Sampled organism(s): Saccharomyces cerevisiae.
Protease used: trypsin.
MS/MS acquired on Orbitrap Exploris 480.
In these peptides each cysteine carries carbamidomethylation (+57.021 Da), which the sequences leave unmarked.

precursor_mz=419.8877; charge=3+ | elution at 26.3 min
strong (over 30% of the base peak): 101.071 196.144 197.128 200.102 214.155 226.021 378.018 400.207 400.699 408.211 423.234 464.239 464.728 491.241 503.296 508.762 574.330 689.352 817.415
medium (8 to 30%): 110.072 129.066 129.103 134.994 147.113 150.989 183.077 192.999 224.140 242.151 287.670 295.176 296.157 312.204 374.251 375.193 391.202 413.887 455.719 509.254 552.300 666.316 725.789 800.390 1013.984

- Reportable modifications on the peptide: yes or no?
  No reportable modification.

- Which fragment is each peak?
  147.11 y1 +K
374.25 y3 +RA
503.30 y4 +E
574.33 y5 +A
287.67 y5^2
689.35 y6 +D
817.42 y7 +Q
508.76 y9^2 +AQ
242.15 b2 +QI
129.10 y1-H2O
800.39 y7-NH3
400.21 y7-H2O^2
400.70 y7-NH3^2
464.24 y8-H2O^2
464.73 y8-NH3^2
224.14 b2-H2O
295.18 b3-H2O
296.16 b3-NH3
423.23 b4-H2O
666.32 b6-H2O
101.07 a1
214.16 a2
413.89 p-H2O^3
200.10 internal AQ

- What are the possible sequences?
  #1 QIAQQDAERAK, 99%

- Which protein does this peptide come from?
  Prohibitin-1 (PHB1, P40961), residues 189 to 199.